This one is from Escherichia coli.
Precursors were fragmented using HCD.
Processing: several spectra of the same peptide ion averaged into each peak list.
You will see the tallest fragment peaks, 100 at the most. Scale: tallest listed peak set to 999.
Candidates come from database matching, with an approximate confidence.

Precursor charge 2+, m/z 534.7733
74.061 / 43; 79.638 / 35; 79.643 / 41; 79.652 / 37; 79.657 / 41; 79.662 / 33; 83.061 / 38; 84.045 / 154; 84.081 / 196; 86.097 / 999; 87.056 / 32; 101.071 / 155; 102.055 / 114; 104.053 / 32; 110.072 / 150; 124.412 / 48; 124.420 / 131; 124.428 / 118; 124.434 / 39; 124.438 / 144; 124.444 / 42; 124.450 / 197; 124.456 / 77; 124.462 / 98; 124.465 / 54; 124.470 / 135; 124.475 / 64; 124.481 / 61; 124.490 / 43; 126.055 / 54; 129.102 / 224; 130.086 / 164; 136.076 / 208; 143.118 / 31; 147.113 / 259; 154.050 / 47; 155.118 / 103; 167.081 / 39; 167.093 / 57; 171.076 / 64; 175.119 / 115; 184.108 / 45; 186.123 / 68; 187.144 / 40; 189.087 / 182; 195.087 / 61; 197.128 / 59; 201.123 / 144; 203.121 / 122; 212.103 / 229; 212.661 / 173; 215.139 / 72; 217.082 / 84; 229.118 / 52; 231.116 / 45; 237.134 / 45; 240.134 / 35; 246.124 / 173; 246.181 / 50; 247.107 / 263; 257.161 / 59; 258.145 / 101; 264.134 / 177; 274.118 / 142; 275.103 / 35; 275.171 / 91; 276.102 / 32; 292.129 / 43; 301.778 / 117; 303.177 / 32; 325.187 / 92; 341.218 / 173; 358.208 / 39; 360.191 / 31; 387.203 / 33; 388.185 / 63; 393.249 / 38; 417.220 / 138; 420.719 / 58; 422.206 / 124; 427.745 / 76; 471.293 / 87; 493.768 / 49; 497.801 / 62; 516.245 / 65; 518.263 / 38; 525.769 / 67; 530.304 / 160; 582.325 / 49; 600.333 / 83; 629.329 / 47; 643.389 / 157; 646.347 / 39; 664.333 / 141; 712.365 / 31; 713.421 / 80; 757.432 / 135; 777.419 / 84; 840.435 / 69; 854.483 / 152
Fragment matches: 147.113 [y1 +K]; 275.171 [y2 +Q]; 422.206 [y3 +M[Oxidation]]; 664.333 [y5 +EL]; 777.419 [y6 +L]; 292.129 [b2 +QY]; 129.102 [y1-H2O]; 130.086 [y1-NH3]; 257.161 [y2-H2O]; 258.145 [y2-NH3]; 358.208 [y3-CH4SO]; 471.293 [y4-CH4SO]; 518.263 [y4-NH3]; 600.333 [y5-CH4SO]; 713.421 [y6-CH4SO]; 274.118 [b2-H2O]; 275.103 [b2-NH3]; 387.203 [b3-H2O]; 388.185 [b3-NH3]; 516.245 [b4-H2O]; 629.329 [b5-H2O]; 101.071 [a1]; 264.134 [a2]; 525.769 [parent-H2O(2+)]; 84.045 [immonium E-H2O]; 84.081 [immonium K-NH3]; 86.097 [immonium L/I]; 102.055 [immonium E]; 104.053 [immonium M]; 136.076 [immonium Y]
ID: QYLELM[Oxidation]QK (0.99)
Molecular formula: C47H77N11O15S
Share of listed intensity explained: 41%
Bond coverage: 5 of 7
Source protein: Thymidylate synthase (thyA, P0A884)
Residues whose order the peaks leave open: Q1-Y2, E4-L5